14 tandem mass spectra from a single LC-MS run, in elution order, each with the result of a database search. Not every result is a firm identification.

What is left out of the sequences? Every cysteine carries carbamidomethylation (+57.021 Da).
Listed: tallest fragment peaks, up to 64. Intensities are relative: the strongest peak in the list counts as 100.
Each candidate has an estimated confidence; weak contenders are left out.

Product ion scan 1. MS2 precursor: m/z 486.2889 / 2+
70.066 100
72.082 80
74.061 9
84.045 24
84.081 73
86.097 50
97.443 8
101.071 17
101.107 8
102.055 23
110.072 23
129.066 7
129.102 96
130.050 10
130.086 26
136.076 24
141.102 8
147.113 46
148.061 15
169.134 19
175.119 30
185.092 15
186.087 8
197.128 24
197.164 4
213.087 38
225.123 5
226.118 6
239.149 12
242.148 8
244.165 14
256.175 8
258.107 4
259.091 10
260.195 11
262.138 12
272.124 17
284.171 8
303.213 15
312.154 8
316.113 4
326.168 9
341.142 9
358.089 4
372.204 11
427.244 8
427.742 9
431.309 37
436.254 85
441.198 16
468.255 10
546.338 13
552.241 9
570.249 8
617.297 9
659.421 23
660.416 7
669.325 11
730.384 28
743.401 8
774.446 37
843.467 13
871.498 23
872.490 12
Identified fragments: 147.113: y1 +K, 303.213: y2 +R, 431.309: y3 +K, 546.338: y4 +D, 659.421: y5 +L, 774.446: y6 +D, 871.498: y7 +P, 436.254: y7++, 197.128: b2 +VP, 312.154: b3 +D, 129.102: y1-H2O, 130.086: y1-NH3, 427.244: y7-H2O++, 427.742: y7-NH3++, 326.168: b6-NH3++, 169.134: a2, 185.092: PD-CO internal, 213.087: PD internal, 441.198: PDLD internal, 70.066: imm(P), 72.082: imm(V), 84.081: imm(K-NH3), 86.097: imm(L/I), 101.107: imm(K)
Proposed sequence: VPDLDKRK isolated at M+1 (99%)
Explained intensity: 65%
Order taken from the database: none

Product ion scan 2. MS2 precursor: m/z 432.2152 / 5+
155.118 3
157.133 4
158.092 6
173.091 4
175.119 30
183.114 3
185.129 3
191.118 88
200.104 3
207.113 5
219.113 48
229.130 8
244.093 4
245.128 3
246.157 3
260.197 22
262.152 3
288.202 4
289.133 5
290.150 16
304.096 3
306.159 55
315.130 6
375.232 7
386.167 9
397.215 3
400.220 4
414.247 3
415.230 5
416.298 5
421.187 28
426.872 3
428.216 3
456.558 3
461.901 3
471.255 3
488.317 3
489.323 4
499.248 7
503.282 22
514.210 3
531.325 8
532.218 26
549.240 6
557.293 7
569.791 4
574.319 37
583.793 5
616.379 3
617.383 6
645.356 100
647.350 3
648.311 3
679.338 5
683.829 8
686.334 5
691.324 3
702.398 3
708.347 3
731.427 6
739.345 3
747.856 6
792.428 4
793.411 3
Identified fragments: 175.119: y1 +R, 306.159: y2 +M, 421.187: y3 +D, 549.240: y4 +Q, 557.293: b5, 686.334: b6 +E, 583.793: b10++, 648.311: b11++ +E, 683.829: b12++ +A, 747.856: b13++ +Q, 158.092: y1-NH3, 289.133: y2-NH3, 532.218: y4-NH3, 183.114: b2-NH3, 739.345: b13-NH3++
Proposed sequence: KALEDETKNHEAQIQDMR isolated at M+1 (99%)
Explained intensity: 28%
Order taken from the database: K1-D5, T7-H10

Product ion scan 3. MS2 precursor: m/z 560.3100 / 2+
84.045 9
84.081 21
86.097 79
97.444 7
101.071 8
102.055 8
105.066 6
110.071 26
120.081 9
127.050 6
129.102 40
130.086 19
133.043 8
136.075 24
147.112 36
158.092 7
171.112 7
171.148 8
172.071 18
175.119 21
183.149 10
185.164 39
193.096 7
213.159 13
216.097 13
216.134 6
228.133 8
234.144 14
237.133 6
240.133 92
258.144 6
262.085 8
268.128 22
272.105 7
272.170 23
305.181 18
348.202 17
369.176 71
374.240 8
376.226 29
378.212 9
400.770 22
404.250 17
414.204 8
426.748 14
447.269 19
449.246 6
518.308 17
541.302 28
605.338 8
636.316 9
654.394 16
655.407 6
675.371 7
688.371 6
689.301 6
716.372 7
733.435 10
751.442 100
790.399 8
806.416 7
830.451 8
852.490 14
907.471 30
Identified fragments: 147.112: y1 +K, 234.144: y2 +S, 305.181: y3 +A, 404.250: y4 +V, 541.302: y5 +H, 654.394: y6 +L, 751.442: y7 +P, 376.226: y7++, 852.490: y8 +T, 426.748: y8++, 268.128: b3 +N(-17.03)GI, 369.176: b4 +T, 716.372: b7 +PLH, 129.102: y1-H2O, 130.086: y1-NH3, 216.134: y2-H2O, 733.435: y7-H2O, 127.050: a2, 240.133: a3, 688.371: a7, 171.112: GI internal, 237.133: HV internal, 258.144: VAS internal, 348.202: PLH internal, 447.269: PLHV internal, 449.246: TPLH internal, 518.308: PLHVA internal, 605.338: PLHVAS internal, 84.081: imm(K-NH3), 86.097: imm(L/I), 110.071: imm(H)
Proposed sequence: N(-17.03)GITPLHVASK (40%)

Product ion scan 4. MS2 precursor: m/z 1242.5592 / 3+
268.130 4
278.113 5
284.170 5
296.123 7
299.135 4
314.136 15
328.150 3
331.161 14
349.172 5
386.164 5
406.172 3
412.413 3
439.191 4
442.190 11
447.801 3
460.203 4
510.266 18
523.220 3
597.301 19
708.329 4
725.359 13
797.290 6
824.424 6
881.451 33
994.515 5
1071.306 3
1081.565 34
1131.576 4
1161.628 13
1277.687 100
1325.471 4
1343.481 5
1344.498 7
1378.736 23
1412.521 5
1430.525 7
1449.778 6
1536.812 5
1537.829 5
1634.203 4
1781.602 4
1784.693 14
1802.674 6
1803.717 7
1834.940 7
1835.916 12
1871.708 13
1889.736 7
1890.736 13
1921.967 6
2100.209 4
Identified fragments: 284.170: y2 +HK, 510.266: y4 +PE, 597.301: y5 +S, 725.359: y6 +Q, 824.424: y7 +V, 881.451: y8 +G, 994.515: y9 +L, 1081.565: y10 +S, 1277.687: y12 +PV, 1378.736: y13 +T, 1449.778: y14 +A, 1536.812: y15 +S, 1834.940: y18 +PSN, 1921.967: y19 +S, 460.203: b4, 1802.674: b16, 1889.736: b17 +S, 708.329: y6-NH3, 314.136: b3-H2O, 442.190: b4-H2O, 1784.693: b16-H2O, 1871.708: b17-H2O, 299.135: PSN internal, 328.150: PET internal, 331.161: TTQ internal, 1890.736: b17 iso1
Proposed sequence: ETTQPETCDGHGCETVSPSNSATPVSLGVQSPEHK isolated at M+2 (90%)
Explained intensity: 75%
Order taken from the database: E1-Q4, P5-V16, P18-N20, P24-V25, P32-E33, H34-K35

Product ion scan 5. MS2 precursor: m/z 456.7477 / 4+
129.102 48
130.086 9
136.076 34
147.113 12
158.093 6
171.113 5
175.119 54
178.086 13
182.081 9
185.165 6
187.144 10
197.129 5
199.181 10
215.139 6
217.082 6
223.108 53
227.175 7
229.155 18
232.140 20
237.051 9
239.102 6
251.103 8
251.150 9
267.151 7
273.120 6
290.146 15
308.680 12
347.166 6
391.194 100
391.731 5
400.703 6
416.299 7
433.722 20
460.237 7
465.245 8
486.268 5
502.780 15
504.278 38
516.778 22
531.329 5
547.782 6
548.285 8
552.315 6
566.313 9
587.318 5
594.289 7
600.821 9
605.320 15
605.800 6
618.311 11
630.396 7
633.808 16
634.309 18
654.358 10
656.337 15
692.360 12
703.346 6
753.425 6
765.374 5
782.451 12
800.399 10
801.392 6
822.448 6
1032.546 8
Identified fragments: 175.119: y1 +R, 290.146: y2 +D, 391.194: y3 +T, 504.278: y4 +L, 605.320: y5 +T, 692.360: y6 +S, 251.103: b2 +SY, 460.237: b8++, 1032.546: b9 +L, 516.778: b9++, 566.313: b10++ +V, 158.093: y1-NH3, 273.120: y2-NH3, 486.268: y4-H2O, 587.318: y5-H2O, 703.346: b6-H2O, 800.399: b7-H2O, 801.392: b7-NH3, 400.703: b7-H2O++, 600.821: b11-H2O++, 223.108: a2, 187.144: TL-CO internal, 197.129: TL-H2O internal, 215.139: TL internal, 217.082: TD internal, 136.076: imm(Y)
Proposed sequence: SYKGERPTLVSTLTDR isolated at M+1 (99%)
Explained intensity: 53%
Order taken from the database: S1-Y2, K3-T8

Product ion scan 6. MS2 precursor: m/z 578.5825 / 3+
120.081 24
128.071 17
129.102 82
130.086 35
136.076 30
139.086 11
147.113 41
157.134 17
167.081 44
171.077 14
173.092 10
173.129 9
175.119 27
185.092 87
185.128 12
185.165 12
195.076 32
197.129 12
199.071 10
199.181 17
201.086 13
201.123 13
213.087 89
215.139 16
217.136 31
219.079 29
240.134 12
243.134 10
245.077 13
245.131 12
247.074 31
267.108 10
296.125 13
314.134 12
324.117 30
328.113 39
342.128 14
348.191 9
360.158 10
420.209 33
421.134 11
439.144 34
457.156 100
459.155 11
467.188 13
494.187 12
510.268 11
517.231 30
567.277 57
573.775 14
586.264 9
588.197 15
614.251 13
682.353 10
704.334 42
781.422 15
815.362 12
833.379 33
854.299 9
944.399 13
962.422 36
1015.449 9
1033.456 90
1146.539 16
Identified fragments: 147.113: y1 +K, 420.209: y4 +GSE, 567.277: y5 +F, 704.334: y6 +H, 833.379: y7 +E, 962.422: y8 +E, 1033.456: y9 +A, 517.231: y9++, 1146.539: y10 +I, 573.775: y10++, 213.087: b2 +(+26.02)-EG, 342.128: b3 +E, 457.156: b4 +D, 588.197: b5 +M, 129.102: y1-H2O, 130.086: y1-NH3, 173.092: y3-H2O++, 815.362: y7-H2O, 1015.449: y9-H2O, 195.076: b2-H2O, 324.117: b3-H2O, 439.144: b4-H2O, 128.071: a1, 185.092: a2, 314.134: a3, 157.134: IA-CO internal, 185.128: IA internal, 201.086: AE internal, 217.136: MI-CO internal, 219.079: DM-CO internal, 245.077: ED internal, 245.131: MI internal, 247.074: DM internal, 267.108: EH internal, 360.158: DMI internal, 467.188: AEEH internal, 120.081: imm(F)
Proposed sequence: (+26.02)-EGEDMIAEEHFGSEK (90%)
Explained intensity: 74%
Order taken from the database: E1-G2, G12-E14

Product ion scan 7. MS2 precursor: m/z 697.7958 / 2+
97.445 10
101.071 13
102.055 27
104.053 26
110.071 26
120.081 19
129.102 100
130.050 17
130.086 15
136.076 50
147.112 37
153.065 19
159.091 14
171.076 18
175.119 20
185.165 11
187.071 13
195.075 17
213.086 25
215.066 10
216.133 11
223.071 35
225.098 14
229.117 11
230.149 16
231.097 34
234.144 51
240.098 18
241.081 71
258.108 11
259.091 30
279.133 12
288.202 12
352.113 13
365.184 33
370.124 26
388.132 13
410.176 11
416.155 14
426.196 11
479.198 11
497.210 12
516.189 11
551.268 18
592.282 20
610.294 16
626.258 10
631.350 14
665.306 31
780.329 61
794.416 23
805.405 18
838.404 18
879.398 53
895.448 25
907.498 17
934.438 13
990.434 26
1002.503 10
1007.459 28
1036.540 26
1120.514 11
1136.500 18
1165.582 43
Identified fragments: 147.112: y1 +K, 234.144: y2 +S, 365.184: y3 +M, 551.268: y4 +W, 665.306: y5 +N, 780.329: y6 +D, 879.398: y7 +V, 1007.459: y8 +Q, 1136.500: y9 +E, 259.091: b2 +(+42.01)-DT, 388.132: b3 +E, 516.189: b4 +Q, 129.102: y1-H2O, 130.086: y1-NH3, 216.133: y2-H2O, 990.434: y8-NH3, 241.081: b2-H2O, 370.124: b3-H2O, 130.050: a1, 231.097: a2, 240.098: EQ-H2O internal, 258.108: EQ internal, 416.155: DNW internal, 101.071: imm(Q), 102.055: imm(E), 104.053: imm(M), 159.091: imm(W)
Proposed sequence: (+42.01)-DTEQVDNWMSK (85%)
Explained intensity: 55%
Order taken from the database: D1-T2

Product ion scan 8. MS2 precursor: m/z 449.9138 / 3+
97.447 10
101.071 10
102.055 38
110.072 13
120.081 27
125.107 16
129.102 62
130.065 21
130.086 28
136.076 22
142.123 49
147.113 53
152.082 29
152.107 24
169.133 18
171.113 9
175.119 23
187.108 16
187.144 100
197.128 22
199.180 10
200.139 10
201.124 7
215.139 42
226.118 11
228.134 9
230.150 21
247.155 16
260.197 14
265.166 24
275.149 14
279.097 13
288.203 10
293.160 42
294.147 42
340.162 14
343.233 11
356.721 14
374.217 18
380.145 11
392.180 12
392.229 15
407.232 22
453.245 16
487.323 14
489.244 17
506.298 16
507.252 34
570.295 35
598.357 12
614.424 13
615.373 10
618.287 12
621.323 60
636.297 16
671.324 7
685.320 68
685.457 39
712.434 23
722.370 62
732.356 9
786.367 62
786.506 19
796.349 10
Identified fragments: 147.113: y1 +K, 260.197: y2 +I, 187.144: y3++ +L, 487.323: y4 +N, 712.434: y6 +PQ, 356.721: y6++, 293.160: b2 +(+42.01)-HL, 392.229: b3 +V, 507.252: b4 +D, 636.297: b5 +E, 129.102: y1-H2O, 130.086: y1-NH3, 598.357: y5-NH3, 275.149: b2-H2O, 374.217: b3-H2O, 489.244: b4-H2O, 618.287: b5-H2O, 152.082: a1, 265.166: a2, 340.162: PQN internal, 453.245: PQNL internal, 101.071: imm(Q), 102.055: imm(E), 110.072: imm(H)
Proposed sequence: (+42.01)-HLVDEPQNLIK (75%)

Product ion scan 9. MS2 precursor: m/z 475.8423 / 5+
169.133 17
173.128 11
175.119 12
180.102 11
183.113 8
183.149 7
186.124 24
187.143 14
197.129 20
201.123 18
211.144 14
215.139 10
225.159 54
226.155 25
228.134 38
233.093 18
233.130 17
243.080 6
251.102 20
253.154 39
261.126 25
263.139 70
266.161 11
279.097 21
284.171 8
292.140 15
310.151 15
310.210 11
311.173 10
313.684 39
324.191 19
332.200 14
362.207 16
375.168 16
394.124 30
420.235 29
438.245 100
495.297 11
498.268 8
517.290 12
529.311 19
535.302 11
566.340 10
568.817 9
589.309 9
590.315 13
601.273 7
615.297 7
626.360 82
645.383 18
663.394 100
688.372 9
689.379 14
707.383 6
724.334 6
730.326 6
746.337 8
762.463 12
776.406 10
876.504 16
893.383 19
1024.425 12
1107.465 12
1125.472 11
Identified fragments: 284.171: y2 +HK, 438.245: y4 +PG, 566.340: y5 +K, 663.394: y6 +P, 332.200: y6++, 762.463: y7 +V, 876.504: y8 +N, 495.297: y9++ +L, 568.817: y10++ +M(+15.99), 279.097: b2 +YD, 394.124: b3 +D, 893.383: b7, 1024.425: b8 +M, 1125.472: b9 +T, 266.161: y2-H2O, 420.235: y4-H2O, 746.337: b6-H2O, 1107.465: b9-H2O, 251.102: a2, 292.140: PGH internal, 311.173: NVP internal, 375.168: M(+15.99)LN internal, 517.290: PKPGH internal
Proposed sequence: YDDLKEEMTLM(+15.99)LNVPKPGHK isolated at M+1 (99%)
Explained intensity: 39%
Order taken from the database: Y1-D2, L4-E7, P17-G18, H19-K20

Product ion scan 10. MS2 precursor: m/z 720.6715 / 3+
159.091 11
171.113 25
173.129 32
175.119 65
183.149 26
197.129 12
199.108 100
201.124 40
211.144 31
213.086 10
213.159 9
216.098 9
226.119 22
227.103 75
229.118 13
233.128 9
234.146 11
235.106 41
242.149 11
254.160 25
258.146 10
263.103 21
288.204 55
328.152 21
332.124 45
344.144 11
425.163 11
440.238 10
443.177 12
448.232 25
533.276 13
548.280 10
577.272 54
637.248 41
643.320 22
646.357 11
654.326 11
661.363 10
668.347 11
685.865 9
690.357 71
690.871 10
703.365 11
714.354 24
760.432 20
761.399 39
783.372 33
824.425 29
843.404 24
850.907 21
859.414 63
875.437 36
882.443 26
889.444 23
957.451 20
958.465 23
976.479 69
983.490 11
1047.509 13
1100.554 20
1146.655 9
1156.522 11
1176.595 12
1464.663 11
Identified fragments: 175.119: y1 +R, 448.232: y3 +SW, 577.272: y4 +E, 690.357: y5 +I, 761.399: y6 +A, 875.437: y7 +N, 1464.663: y12, 859.414: y14++ +PR, 227.103: b2 +(+26.02)-EA, 328.152: b3 +T, 443.177: b4 +D, 1156.522: b10, 850.907: y14-NH3++, 958.465: y16-H2O++, 425.163: b4-H2O, 783.372: b14-H2O++, 199.108: a2, 213.086: DP internal, 254.160: PR internal, 643.320: PRPYE internal, 714.354: PRPYEA internal, 159.091: imm(W)
Proposed sequence: (+26.02)-EATDPRPYEAENAIESWR (90%)
Explained intensity: 47%
Order taken from the database: E1-A2, P5-R6, P7-A10, S16-W17

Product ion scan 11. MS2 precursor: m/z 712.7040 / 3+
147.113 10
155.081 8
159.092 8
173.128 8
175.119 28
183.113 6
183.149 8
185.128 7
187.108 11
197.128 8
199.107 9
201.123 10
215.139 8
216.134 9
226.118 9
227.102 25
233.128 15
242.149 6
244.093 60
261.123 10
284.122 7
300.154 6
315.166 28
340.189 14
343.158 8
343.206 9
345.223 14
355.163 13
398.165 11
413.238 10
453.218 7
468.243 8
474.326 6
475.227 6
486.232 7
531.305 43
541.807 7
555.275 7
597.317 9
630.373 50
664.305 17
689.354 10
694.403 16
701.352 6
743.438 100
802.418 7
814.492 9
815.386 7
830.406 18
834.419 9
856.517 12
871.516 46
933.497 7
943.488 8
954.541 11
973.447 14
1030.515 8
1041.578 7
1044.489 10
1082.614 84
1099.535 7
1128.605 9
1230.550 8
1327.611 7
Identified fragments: 175.119: y1 +R, 345.223: y3 +AV, 531.305: y4 +W, 630.373: y5 +V, 814.492: y7 +AI, 871.516: y8 +G, 216.134: b2 +SK, 830.406: b8, 943.488: b9 +L, 1030.515: b10 +S, 1041.578: y10-CH4SO, 199.107: b2-NH3, 1099.535: b11-H2O, 226.118: PGA internal, 242.149: GAI internal, 355.163: PGAE internal, 468.243: PGAEL internal, 486.232: PYPGA internal, 555.275: PGAELS internal, 159.092: imm(W)
Proposed sequence: SKPYPGAELSSM(+15.99)GAIVWAVR isolated at M+1 (99%)
Explained intensity: 32%
Order taken from the database: S1-K2, P3-E8, S11-M12, A14-I15, A18-V19

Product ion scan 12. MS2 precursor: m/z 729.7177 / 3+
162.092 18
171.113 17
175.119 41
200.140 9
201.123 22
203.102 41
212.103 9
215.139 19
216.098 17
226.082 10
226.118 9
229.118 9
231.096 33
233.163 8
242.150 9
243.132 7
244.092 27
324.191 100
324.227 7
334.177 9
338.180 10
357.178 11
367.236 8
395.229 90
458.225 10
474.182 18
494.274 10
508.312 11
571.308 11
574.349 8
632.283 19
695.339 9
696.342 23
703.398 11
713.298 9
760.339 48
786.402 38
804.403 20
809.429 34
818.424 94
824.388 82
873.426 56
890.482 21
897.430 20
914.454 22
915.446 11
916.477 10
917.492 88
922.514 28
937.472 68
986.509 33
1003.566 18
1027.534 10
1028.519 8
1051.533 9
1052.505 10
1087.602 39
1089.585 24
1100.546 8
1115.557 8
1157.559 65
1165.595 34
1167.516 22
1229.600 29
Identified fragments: 574.349: y5, 703.398: y6 +E, 818.424: y7 +N(+0.98), 917.492: y8 +V, 1087.602: y10 +GI, 494.274: b5, 824.388: b9, 937.472: b10 +I, 1100.546: b11 +Y, 1157.559: b12 +G, 226.118: b3-H2O, 216.098: TGG internal, 334.177: IYG internal, 338.180: SHI internal
Proposed sequence: VGSHITGGDIYGIVN(+0.98)ENSLIK (90%)
Explained intensity: 32%
Order taken from the database: V1-I5, T6-D9, N17-K21

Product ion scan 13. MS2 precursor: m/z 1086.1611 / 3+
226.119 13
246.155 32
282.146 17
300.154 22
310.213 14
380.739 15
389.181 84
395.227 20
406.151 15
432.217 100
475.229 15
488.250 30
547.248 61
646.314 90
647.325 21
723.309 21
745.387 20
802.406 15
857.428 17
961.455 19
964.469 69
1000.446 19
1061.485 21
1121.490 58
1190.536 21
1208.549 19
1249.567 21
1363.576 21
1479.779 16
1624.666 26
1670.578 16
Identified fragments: 246.155: y2 +AR, 432.217: y4 +GE, 547.248: y5 +D, 646.314: y6 +V, 745.387: y7 +V, 961.455: y9 +TD, 1121.490: y10 +C, 1249.567: y11 +Q, 1363.576: y12 +N, 1624.666: y14 +NM(+15.99), 723.309: b6, 226.119: PQ internal, 300.154: ALD internal
Proposed sequence: YALDEMPTTLPQGTINM(+15.99)NQCTDVVDGEAR isolated at M+1 (85%)
Explained intensity: 53%
Order taken from the database: Y1-M6, P7-I15, N16-M17, T21-D22, G26-E27, A28-R29

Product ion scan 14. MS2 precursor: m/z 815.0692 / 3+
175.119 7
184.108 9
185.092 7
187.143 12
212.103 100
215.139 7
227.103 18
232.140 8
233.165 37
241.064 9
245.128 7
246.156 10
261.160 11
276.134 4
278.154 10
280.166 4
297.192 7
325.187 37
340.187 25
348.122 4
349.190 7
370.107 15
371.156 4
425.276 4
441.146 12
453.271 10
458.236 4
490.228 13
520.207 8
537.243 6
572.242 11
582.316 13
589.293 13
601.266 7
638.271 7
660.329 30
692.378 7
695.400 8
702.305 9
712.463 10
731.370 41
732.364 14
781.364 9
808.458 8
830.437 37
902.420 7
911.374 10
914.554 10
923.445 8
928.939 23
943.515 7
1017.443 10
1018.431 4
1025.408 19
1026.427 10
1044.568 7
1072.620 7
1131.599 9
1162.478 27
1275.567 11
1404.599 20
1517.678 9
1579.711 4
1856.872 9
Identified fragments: 278.154: y2 +MK, 349.190: y3 +A, 638.271: y5 +CE, 911.374: y7 +SW, 1025.408: y8 +N, 1162.478: y9 +H, 1275.567: y10 +I, 1404.599: y11 +E, 1517.678: y12 +I, 1856.872: y15 +PEL, 928.939: y15++, 261.160: b2 +LF, 233.165: a2, 340.187: LPE internal, 453.271: LPEL internal, 582.316: PELIE internal, 695.400: PELIEI internal
Proposed sequence: LFPN(+0.98)LPELIEIHNSWCEAMK isolated at M+1 (60%) / LFPNLPELIEIHNSWCEAMK isolated at M+2 (30%)

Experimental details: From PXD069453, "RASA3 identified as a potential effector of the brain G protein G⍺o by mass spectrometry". Sample source (organism): Mus musculus. Experimental condition: material: whole brain lysate immunoprecipitate; treatment: control IgG IP; extract: gel plug in-gel tryptic digest. Proteolysis: trypsin. Instrument: Q Exactive Plus (fragmentation by HCD).